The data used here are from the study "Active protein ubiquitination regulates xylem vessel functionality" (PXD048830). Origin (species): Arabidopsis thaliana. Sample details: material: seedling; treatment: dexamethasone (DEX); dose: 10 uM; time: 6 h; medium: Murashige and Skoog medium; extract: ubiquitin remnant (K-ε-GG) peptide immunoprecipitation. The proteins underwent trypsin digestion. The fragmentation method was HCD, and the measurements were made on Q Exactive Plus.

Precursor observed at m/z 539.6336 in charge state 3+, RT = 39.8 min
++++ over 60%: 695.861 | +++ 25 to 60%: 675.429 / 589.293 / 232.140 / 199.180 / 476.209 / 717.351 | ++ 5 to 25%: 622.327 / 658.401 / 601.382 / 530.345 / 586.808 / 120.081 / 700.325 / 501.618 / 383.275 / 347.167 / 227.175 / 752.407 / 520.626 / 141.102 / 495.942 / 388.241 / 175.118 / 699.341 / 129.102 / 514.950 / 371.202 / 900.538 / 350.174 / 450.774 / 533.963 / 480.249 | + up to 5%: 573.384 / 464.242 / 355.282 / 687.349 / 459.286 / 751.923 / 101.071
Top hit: RLIFAGK[+114.0429]QLEDGR (secure)
Mods: a diglycine remnant of ubiquitin on K7; Monoisotopic mass: 1615.8794 Da; Intensity explained: 57%; Cleavages seen: 10 of 12; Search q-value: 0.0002; Neutral mass: 1615.879 Da; Order taken from the database: R1-I3
Labelled peaks:
ion	m/z
immonium Q	101.071
immonium F	120.081
y1	175.118
internal-LI-CO	199.180
internal-LI	227.175
y2	232.140
y3	347.167
y6-H2O(2+)	350.174
a3	355.282
internal-K[+114.0429]Q	371.202
b3	383.275
b7(2+)	450.774
y4	476.209
y7(2+)	480.249
b4	530.345
precursor-NH3(3+)	533.963
a5	573.384
y5	589.293
b5	601.382
b6	658.401
y6-H2O	699.341
y6-NH3	700.325
y6	717.351
b7	900.538